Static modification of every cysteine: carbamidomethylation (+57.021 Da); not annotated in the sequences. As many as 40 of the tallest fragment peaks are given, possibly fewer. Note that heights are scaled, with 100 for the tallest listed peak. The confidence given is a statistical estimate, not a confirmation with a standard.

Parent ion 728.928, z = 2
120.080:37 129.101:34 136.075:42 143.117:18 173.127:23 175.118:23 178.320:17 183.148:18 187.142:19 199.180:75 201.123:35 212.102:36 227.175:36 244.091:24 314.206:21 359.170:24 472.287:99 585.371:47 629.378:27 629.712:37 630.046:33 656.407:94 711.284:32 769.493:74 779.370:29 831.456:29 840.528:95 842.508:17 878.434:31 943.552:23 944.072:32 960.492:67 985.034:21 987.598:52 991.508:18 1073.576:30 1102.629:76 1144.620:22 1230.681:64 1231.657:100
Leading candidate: LIQDFALALPSLR (0.99)
Molecular formula: C68H113N17O18
Cleavages seen: 9 of 12
Neutral mass: 1455.841 Da
Residues whose order the peaks leave open: P10-L12
Ion assignments:
120.080 37 immonium F
129.101 34 ?
136.075 42 ?
143.117 18 ?
173.127 23 internal SL-CO
175.118 23 y1
178.320 17 ?
183.148 18 ?
187.142 19 ?
199.180 75 a2
201.123 35 internal SL
212.102 36 ?
227.175 36 b2
244.091 24 internal QD
314.206 21 ?
359.170 24 ?
472.287 99 y4
585.371 47 y5
629.378 27 ?
629.712 37 ?
630.046 33 ?
656.407 94 y6
711.284 32 ?
769.493 74 y7
779.370 29 ?
831.456 29 ?
840.528 95 y8
842.508 17 ?
878.434 31 ?
943.552 23 ?
944.072 32 ?
960.492 67 ?
985.034 21 ?
987.598 52 y9
991.508 18 ?
1073.576 30 ?
1102.629 76 y10
1144.620 22 ?
1230.681 64 y11
1231.657 100 ?

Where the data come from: The protease used was trypsin. Tandem mass spectra were obtained on LTQ Orbitrap Elite by means of HCD fragmentation.